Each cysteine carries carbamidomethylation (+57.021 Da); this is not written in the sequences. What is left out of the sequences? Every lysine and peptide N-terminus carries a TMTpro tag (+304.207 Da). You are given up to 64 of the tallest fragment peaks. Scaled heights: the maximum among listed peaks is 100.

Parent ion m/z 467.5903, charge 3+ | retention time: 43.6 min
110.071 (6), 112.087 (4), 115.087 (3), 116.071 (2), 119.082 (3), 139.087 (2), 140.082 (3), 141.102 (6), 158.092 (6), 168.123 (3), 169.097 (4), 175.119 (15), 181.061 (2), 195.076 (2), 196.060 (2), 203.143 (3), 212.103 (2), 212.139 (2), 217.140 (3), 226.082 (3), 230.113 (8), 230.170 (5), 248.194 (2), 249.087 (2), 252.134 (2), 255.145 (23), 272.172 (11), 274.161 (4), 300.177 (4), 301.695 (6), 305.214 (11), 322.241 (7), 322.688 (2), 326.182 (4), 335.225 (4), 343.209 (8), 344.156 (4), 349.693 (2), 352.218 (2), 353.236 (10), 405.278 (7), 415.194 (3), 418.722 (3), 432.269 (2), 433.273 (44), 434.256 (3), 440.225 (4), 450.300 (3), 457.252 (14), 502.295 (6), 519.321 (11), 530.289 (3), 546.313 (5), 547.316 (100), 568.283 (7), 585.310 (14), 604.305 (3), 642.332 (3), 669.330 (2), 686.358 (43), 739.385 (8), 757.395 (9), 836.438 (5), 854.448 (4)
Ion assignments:
mz,ion
175.12,y1 +R
272.17,y2 +P
343.21,y3 +A
457.25,y4 +N
585.31,y5 +Q
686.36,y6 +T
757.40,y7 +A
854.45,y8 +P
433.27,b1 +Q
547.32,b2 +N
158.09,y1-NH3
255.15,y2-NH3
326.18,y3-NH3
440.23,y4-NH3
568.28,y5-NH3
669.33,y6-NH3
739.39,y7-H2O
836.44,y8-H2O
418.72,y8-H2O^2
530.29,b2-NH3
405.28,a1
519.32,a2
141.10,internal PA-CO
169.10,internal PA
212.10,internal NP
230.11,internal TQ
344.16,internal TQN
415.19,internal ATQN
112.09,imm. R-NH3
305.21,tag ion
Possible sequences:
* QNPATQNAPR 0.99
Modified residues: only the fixed ones; Formula: C52[13C]7H98N18[15N]2O19; Backbone bonds with an ion: 9 of 9; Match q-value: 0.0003; Protein: Unconventional myosin-XVIIIa (MYO18A, Q92614); Residues: 951-960; Taxon: Homo sapiens; Precursor neutral mass: 1399.749 Da

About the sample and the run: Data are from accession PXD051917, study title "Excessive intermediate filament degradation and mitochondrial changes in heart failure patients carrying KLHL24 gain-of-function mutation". The specimen is from Homo sapiens. enzyme=trypsin. Acquired on Orbitrap Exploris 480 with HCD.